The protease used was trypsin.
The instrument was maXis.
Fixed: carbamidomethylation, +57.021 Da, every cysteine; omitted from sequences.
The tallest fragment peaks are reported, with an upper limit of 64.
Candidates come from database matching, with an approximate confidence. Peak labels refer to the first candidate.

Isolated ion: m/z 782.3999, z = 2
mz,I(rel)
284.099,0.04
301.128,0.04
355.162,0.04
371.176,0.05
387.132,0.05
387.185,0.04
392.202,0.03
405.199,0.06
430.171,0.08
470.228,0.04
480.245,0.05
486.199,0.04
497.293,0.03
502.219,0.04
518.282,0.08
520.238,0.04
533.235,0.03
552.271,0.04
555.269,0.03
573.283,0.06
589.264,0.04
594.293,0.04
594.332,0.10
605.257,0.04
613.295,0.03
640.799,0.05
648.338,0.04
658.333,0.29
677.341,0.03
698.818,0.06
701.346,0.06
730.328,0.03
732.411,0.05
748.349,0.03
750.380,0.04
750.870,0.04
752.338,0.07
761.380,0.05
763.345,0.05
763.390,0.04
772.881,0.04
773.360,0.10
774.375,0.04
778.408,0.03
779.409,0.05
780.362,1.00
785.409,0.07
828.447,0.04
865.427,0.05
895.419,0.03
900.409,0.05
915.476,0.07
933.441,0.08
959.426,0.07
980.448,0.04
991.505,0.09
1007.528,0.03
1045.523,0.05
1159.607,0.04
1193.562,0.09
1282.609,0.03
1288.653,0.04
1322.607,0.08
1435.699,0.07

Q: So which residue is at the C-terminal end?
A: Lysine (K).

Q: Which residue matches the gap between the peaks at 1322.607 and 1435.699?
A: Observed 113.092, residue mass 113.084, matched to leucine or isoleucine (L/I).

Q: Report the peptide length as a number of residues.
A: A total of 13 residues.

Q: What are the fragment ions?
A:
mz,ion
387.185,y3-H2O
405.199,y3
518.282,y4
555.269,b5-H2O
573.283,b5
732.411,y6
933.441,b8
991.505,y8
1159.607,b10
1193.562,y10
1288.653,b11
1322.607,y11
1435.699,y12

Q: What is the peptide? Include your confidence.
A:
1) KLESDMQTILEEK: 0.99

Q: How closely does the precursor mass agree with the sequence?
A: -0.6 ppm, based on a calculated m/z of 782.4004.

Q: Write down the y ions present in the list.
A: y3, y4, y6, y8, y10, y11 and y12.

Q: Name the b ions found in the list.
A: b5, b8, b10 and b11.